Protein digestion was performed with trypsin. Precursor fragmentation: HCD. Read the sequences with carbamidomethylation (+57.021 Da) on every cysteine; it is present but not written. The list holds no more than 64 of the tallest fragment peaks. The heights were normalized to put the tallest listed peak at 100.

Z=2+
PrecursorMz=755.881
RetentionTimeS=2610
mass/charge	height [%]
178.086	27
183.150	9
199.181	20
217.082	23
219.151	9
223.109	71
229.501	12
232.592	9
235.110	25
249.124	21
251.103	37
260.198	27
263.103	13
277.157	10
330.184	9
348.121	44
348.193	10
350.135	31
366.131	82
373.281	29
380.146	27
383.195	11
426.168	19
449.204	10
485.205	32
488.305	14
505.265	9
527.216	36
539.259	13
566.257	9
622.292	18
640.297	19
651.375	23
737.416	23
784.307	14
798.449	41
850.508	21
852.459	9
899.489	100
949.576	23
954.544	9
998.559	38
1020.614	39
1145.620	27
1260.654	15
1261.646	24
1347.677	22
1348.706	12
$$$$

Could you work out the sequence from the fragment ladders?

Precursor (2+) at m/z 755.881: neutral mass 1509.747 Da.

The y ladder begins at 19.018 (water plus a proton) and is read from the C-terminus:
y2 260.198: +241.180 = perhaps K + L/I (order unknown)
y3 373.281: +113.083 = L/I
y4 488.305: +115.024 = D
y5 651.375: +163.070 = Y
y6 798.449: +147.074 = F
y7 899.489: +101.040 = T
y8 998.559: +99.070 = V
y9 1145.620: +147.061 = F
y10 1260.654: +115.034 = D
y11 1347.677: +87.023 = S
From the final y ion to the whole peptide (MH+): 163.08 = Y

b series, read from the N-terminus, starting from a proton (1.007):
b2 251.103: +250.096 = perhaps S + Y (order unknown)
b3 366.131: +115.028 = D

Partial sequence: YSDFVTFYDL[241.180]. Read L as L or I.

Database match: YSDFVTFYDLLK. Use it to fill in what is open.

The gap of 241.180 is LK, calculated 241.179.
Total: 1509.739 Da calculated, 1509.747 Da from the precursor.

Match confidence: 99%
Peaks accounted for: a2 (223.109) | int(DF-CO) (235.110) | int(TF) (249.124) | b2 (251.103) | y2 (260.198) | int(DF) (263.103) | int(FVT-H2O) (330.184) | b3-H2O (348.121) | int(FVT) (348.193) | int(SDF) (350.135) | b3 (366.131) | y3 (373.281) | int(FYD) (426.168) | int(SDFV) (449.204) | y4 (488.305) | int(YDLL) (505.265) | int(TFYD) (527.216) | y5 (651.375) | y6 (798.449) | y7 (899.489) | y8 (998.559) | y9 (1145.620) | y10 (1260.654) | y11 (1347.677)